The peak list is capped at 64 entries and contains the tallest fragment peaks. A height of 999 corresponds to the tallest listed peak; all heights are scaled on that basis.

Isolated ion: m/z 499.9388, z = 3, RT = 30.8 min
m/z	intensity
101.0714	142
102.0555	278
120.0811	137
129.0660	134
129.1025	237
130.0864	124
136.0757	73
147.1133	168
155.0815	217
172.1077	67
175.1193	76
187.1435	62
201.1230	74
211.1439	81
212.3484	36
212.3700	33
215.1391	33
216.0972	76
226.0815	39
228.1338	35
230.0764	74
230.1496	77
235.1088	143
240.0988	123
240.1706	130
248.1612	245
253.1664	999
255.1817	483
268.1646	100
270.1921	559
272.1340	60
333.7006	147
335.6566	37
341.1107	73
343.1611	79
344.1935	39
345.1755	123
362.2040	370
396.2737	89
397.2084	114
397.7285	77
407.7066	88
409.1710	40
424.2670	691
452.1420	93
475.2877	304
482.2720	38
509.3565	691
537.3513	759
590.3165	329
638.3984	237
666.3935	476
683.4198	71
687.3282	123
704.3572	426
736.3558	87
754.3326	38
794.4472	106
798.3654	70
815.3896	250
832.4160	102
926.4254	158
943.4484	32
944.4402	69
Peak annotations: 101.0714 Imm-Q | 102.0555 Imm-E | 129.1025 y1-H2O | 130.0864 y1-NH3 | 147.1133 y1 | 155.0815 int PG | 175.1193 b3-H2O^2 | 216.0972 int NT | 228.1338 int LN | 230.0764 int ND | 230.1496 y2-H2O | 248.1612 y2 | 253.1664 b2-NH3 | 268.1646 int PGI | 270.1921 b2 | 333.7006 b6^2 | 343.1611 int NDL | 344.1935 y3-H2O | 345.1755 y3-NH3 | 362.2040 y3 | 396.2737 a4 | 397.2084 int PGIE | 397.7285 b7^2 | 407.7066 y7-H2O^2 | 424.2670 b4 | 475.2877 y4 | 509.3565 a5 | 537.3513 b5 | 590.3165 y5 | 638.3984 a6 | 666.3935 b6 | 687.3282 y6-NH3 | 704.3572 y6 | 794.4472 b7 | 815.3896 y7-NH3 | 832.4160 y7 | 943.4484 y8-H2O | 944.4402 y8-NH3
Peptide candidates:
- LRPGIEQNDLNTK: very strong
Chemical formula: C63H108N20O22; Precursor mass error: -0.1 ppm; Bonds covered: 10 of 12; Protein: Translation initiation factor IF-3 (infC, Q189N1); Organism: Clostridioides difficile; Residues the ladder does not order: L1-R2, P3-G4

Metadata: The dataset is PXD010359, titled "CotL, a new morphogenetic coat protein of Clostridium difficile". The material is from Clostridioides difficile 630. Conditions of this sample: strain: 630; material: spores; extract: total spore proteins, urea 8 M. enzyme=trypsin. Fragmentation: HCD; instrument: Q Exactive HF.